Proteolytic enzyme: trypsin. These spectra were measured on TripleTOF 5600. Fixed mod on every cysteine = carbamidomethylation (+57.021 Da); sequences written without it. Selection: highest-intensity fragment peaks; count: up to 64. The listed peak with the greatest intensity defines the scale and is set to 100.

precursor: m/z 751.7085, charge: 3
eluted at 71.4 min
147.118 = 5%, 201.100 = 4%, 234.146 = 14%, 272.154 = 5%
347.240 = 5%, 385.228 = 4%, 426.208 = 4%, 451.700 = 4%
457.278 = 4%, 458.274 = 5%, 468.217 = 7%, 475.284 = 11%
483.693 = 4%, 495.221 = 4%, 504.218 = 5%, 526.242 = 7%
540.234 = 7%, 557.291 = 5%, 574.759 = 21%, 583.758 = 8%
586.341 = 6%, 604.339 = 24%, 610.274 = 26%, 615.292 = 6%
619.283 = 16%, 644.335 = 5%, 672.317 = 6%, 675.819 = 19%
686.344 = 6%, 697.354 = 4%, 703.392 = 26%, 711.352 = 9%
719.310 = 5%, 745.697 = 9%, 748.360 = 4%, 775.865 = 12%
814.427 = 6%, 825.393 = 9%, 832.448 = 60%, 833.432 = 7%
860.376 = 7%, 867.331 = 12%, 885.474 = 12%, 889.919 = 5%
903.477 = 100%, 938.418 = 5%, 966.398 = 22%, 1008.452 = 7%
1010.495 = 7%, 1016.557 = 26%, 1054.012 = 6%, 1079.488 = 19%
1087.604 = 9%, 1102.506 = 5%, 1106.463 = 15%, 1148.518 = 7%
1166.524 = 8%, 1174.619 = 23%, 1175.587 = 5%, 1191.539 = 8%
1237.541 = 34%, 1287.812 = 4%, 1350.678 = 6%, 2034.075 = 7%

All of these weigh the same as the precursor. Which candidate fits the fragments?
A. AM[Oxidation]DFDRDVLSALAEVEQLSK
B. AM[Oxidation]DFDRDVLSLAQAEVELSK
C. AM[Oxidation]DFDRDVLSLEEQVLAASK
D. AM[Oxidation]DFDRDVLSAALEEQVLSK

A, which is AM[Oxidation]DFDRDVLSALAEVEQLSK.

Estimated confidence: 99%
Peak assignments:
| m/z | ion |
|---|---|
| 903.477 | y8 |
| 832.448 | y7 |
| 1237.541 | b11 |
| 703.392 | y6 |
| 610.274 | b11-18^2 |
| 1016.557 | y9 |
| 604.339 | y5 |
| 1174.619 | y11 |
| 966.398 | b8 |
| 574.759 | b10-18^2 |
| 675.819 | b12^2 |
| 1079.488 | b9 |
| 619.283 | b11^2 |
| 234.146 | y2 |
| 867.331 | b7 |
| 885.474 | y8-18 |
| 775.865 | b14^2 |
| 475.284 | y4 |
| 711.352 | b13^2 |
| 825.393 | b15^2 |
| 1087.604 | y10 |
| 745.697 | prec-18^3 |
| 583.758 | b10^2 |
| 1166.524 | b10 |
| 1148.518 | b10-18 |
| 540.234 | b9^2 |
| 1010.495 | b18^2 |
| 1054.012 | b19^2 |
| 814.427 | y7-18 |
| 889.919 | b16^2 |
| 457.278 | y4-18 |